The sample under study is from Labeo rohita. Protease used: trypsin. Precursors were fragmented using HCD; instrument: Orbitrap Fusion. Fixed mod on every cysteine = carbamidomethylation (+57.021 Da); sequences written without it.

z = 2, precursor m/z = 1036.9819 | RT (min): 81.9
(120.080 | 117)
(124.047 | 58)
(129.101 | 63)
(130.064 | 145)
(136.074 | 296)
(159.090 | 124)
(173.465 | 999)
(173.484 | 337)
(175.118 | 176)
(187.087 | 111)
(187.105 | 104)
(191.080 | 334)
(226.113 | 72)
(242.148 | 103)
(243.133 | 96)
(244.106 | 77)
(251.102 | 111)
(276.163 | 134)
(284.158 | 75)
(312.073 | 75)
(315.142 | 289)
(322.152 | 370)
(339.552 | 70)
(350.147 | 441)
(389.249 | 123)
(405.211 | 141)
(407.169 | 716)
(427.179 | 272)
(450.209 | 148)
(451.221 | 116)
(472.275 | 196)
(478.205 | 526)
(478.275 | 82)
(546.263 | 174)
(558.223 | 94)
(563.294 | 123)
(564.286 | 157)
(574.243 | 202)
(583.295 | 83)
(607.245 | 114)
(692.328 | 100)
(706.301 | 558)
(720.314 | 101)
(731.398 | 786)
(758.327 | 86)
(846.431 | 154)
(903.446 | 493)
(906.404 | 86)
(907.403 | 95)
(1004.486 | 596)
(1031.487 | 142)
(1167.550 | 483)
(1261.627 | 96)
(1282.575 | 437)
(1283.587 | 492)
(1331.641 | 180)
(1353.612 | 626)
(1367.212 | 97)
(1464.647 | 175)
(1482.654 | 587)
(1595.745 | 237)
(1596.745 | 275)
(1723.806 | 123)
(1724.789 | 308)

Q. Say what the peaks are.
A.
175.118 → y(1)
276.163 → y(2)
389.249 → y(3)
731.398 → y(7)
846.431 → y(8)
903.446 → y(9)
1004.486 → y(10)
1167.550 → y(11)
1282.575 → y(12)
1353.612 → y(13)
1482.654 → y(14)
1595.745 → y(15)
1723.806 → y(17)
350.147 → b(2)
407.169 → b(3)
478.205 → b(4)
906.404 → b(8)
1464.647 → y(14)-H2O
322.152 → a(2)
450.209 → a(4)
242.148 → int. GAI
243.133 → int. IE
244.106 → int. WG
315.142 → int. WGA
136.074 → imm. Y
159.090 → imm. W
907.403 → b(8) isotope
1283.587 → y(12) isotope
1596.745 → y(15) isotope

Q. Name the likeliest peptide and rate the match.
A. YWGAIEADYTGN[+0.9840]GGEVLTR [confident]

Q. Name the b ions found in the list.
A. b2, b3, b4 and b8.

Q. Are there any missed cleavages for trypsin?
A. Missed cleavages: none.

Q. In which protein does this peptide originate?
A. Myoglobin (ROHU_018414, A0A498NDP2), residues 53 to 71 (not unique: other genes encoding it, 1).